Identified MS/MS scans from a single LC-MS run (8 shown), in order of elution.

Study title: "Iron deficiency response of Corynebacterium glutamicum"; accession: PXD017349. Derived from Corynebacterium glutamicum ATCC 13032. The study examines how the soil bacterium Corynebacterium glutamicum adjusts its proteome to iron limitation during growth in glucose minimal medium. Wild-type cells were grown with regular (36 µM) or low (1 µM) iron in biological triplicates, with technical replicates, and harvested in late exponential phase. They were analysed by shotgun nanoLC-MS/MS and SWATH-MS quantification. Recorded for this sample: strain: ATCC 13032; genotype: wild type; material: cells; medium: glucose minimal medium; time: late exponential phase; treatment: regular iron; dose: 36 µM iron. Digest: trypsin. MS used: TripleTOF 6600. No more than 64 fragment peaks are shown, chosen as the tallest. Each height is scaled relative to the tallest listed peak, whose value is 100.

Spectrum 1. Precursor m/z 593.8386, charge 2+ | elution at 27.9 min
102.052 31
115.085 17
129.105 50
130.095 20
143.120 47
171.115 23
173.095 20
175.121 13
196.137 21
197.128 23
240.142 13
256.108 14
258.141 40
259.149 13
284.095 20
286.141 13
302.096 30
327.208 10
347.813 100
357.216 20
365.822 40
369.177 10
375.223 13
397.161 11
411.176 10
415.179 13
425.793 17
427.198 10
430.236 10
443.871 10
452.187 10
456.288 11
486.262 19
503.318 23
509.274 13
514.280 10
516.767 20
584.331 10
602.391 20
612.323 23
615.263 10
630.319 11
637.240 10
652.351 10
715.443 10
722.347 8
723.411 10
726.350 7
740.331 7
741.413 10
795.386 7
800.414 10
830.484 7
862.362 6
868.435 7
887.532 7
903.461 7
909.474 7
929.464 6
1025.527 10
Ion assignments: {"143.120": "a2+", "171.115": "b2+", "258.141": "y2-H2O+", "357.216": "y3-H2O+", "375.223": "y3+", "503.318": "y4+", "602.391": "y5+", "830.484": "y7+", "887.532": "y8+"}
Assignment: VAEGDLVKVEK (99%)
Mods: none
Calculated monoisotopic mass: 1185.6605 Da
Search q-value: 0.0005
Organism: Corynebacterium glutamicum

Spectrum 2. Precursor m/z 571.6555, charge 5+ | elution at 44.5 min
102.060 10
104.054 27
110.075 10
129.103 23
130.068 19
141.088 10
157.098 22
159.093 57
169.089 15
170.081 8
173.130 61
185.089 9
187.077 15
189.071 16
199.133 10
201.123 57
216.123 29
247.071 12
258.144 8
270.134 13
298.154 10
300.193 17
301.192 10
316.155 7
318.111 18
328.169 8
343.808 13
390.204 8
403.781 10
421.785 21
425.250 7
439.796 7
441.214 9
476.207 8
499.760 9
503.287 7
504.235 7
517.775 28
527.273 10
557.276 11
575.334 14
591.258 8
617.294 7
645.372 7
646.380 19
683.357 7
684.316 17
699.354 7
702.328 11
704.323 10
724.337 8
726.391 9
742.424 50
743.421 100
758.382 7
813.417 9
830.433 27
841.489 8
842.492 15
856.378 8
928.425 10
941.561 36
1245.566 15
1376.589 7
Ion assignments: {"104.054": "M immonium", "129.103": "y1-H2O+", "130.068": "y2-NH3++", "159.093": "W immonium", "189.071": "b2+", "258.144": "y2-H2O+", "318.111": "b3+", "390.204": "y3+", "683.357": "y5+", "830.433": "y6+", "928.425": "y7-NH3+", "1245.566": "y10+", "1376.589": "y11+"}
Assignment: MGEWSADSKTNVATMDANDFRHNEK (90%)
Mods: none
Calculated monoisotopic mass: 2853.2446 Da
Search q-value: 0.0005
Organism: Corynebacterium glutamicum

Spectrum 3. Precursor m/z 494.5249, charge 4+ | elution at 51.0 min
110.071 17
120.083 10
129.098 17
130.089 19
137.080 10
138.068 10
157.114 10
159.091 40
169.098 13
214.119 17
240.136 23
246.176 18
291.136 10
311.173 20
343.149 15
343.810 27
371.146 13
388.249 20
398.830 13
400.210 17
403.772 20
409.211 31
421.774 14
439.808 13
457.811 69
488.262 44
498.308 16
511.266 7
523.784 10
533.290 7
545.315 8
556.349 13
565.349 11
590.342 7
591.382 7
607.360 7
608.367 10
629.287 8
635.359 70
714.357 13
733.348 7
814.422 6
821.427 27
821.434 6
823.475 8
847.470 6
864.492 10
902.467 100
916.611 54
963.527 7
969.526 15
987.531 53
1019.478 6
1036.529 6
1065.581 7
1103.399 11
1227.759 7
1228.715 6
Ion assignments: {"110.071": "H immonium", "159.091": "W immonium", "214.119": "int. AAA", "246.176": "y2+", "388.249": "y4+", "488.262": "b8-H2O++", "498.308": "b4+", "523.784": "b9-H2O++", "556.349": "y6+", "607.360": "a5+", "635.359": "b5+", "821.427": "b15-NH3++", "821.434": "b6+", "1065.581": "y11-H2O+"}
Assignment: IRVEHWATALNQPAAAVK (90%)
Mods: none
Calculated monoisotopic mass: 1974.0799 Da
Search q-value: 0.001
Organism: Corynebacterium glutamicum

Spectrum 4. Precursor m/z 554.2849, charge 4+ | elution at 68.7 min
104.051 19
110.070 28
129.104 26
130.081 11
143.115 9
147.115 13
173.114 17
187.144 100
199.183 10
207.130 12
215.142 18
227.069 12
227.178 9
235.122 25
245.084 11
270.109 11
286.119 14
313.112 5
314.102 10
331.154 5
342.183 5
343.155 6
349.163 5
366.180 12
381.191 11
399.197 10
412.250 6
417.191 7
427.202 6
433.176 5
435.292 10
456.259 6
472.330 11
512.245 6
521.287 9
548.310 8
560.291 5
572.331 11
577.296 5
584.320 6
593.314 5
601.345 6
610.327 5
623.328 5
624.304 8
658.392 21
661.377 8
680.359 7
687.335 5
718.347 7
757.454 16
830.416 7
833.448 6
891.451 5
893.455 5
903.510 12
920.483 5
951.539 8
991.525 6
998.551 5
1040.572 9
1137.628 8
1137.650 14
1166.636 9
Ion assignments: {"104.051": "M immonium", "110.070": "H immonium", "147.115": "y1+", "187.144": "a2+", "215.142": "b2+", "548.310": "y6+", "661.377": "y7+", "903.510": "y9+", "1040.572": "y10+", "1137.628": "y11+"}
Assignment: TIEDSIVGMMPHNKLTAASAK (90%)
Mods: none
Calculated monoisotopic mass: 2213.1184 Da
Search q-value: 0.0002
Organism: Corynebacterium glutamicum

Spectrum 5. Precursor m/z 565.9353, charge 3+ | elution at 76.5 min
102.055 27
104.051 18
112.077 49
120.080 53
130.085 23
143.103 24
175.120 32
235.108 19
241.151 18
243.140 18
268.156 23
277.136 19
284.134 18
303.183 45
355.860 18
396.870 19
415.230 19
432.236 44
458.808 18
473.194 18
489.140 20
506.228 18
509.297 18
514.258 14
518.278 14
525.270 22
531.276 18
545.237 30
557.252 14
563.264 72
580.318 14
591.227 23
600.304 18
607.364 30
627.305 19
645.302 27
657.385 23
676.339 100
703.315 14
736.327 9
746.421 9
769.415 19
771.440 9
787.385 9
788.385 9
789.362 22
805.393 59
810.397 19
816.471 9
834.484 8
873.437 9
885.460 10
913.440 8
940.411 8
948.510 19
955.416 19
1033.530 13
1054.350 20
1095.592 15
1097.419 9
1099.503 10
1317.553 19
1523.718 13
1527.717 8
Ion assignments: {"102.055": "E immonium", "120.080": "F immonium", "175.120": "y1+", "235.108": "a2+", "303.183": "y2+", "563.264": "y4+", "787.385": "y6-H2O+", "788.385": "y6-H2O+ isotope", "805.393": "y6+"}
Assignment: FDDLATEVELMEQR (90%)
Mods: none
Calculated monoisotopic mass: 1694.7822 Da
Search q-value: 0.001
Organism: Corynebacterium glutamicum

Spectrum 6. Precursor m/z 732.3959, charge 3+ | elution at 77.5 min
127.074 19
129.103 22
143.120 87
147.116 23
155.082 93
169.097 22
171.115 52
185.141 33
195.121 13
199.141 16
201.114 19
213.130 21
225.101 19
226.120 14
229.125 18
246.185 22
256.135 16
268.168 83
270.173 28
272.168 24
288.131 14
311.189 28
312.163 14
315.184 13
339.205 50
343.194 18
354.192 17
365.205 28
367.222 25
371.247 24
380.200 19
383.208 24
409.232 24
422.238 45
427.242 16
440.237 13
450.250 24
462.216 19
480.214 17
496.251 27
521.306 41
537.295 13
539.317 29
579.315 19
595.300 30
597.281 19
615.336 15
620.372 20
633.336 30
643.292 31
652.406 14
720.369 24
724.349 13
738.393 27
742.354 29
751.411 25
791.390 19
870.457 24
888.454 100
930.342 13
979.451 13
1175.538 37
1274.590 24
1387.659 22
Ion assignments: {"129.103": "y1-H2O+", "143.120": "a2+", "171.115": "b2+", "246.185": "y2+", "268.168": "int. PGL", "339.205": "int. PGLA", "539.317": "int. PGLATV", "615.336": "y5-H2O+", "633.336": "y5+", "720.369": "y6+", "791.390": "y7+", "870.457": "y8-H2O+", "888.454": "y8+", "1175.538": "y11+", "1274.590": "y12+", "1387.659": "y13+"}
Assignment: GIVPGLATVLVGDDPASHSYVK (90%)
Mods: none
Calculated monoisotopic mass: 2194.1634 Da
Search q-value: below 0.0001
Organism: Corynebacterium glutamicum

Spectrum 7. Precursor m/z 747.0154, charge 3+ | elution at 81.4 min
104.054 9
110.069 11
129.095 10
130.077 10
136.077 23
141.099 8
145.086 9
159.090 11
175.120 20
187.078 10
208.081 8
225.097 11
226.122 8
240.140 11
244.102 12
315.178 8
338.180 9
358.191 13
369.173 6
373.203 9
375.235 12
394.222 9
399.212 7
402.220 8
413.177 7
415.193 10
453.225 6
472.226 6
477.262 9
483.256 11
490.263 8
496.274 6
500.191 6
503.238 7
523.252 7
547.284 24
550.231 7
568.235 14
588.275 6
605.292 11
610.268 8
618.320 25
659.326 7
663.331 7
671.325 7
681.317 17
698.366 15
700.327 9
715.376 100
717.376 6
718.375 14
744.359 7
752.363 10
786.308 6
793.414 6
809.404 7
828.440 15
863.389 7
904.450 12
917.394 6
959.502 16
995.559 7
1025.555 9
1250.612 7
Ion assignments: {"104.054": "M immonium", "136.077": "Y immonium", "159.090": "W immonium", "175.120": "y1+", "358.191": "y7++", "547.284": "y5+", "618.320": "y6+", "715.376": "y7+", "917.394": "b9+", "959.502": "y9+"}
Assignment: DSGEGWLTAEYAMLPAATAER (90%)
Mods: none
Calculated monoisotopic mass: 2238.0263 Da
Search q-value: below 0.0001
Organism: Corynebacterium glutamicum

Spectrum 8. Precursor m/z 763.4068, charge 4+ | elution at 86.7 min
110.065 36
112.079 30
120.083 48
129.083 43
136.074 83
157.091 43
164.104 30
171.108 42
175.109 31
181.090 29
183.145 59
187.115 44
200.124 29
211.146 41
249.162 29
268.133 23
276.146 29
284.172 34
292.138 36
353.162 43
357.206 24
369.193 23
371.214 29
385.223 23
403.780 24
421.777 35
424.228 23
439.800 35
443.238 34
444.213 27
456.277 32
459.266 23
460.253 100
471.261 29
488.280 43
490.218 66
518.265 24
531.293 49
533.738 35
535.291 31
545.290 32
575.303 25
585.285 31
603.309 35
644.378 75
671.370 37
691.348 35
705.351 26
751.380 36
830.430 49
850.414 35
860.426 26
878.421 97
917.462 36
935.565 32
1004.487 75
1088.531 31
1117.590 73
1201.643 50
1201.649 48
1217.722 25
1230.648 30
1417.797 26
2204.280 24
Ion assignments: {"120.083": "F immonium", "136.074": "Y immonium", "353.162": "b3+", "460.253": "y4+", "490.218": "b4+", "531.293": "y5+", "575.303": "a5+", "585.285": "b5-H2O+", "603.309": "b5+", "644.378": "y6+", "830.430": "y8+", "860.426": "b7-H2O+", "878.421": "b7+", "917.462": "y9+", "1004.487": "y10+", "1117.590": "y11+", "1201.649": "b10+", "1230.648": "y12+"}
Assignment: TNHHLFQPLLYQVATGILSSGEIAPSTR (90%)
Mods: none
Calculated monoisotopic mass: 3049.5985 Da
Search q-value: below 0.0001
Organism: Corynebacterium glutamicum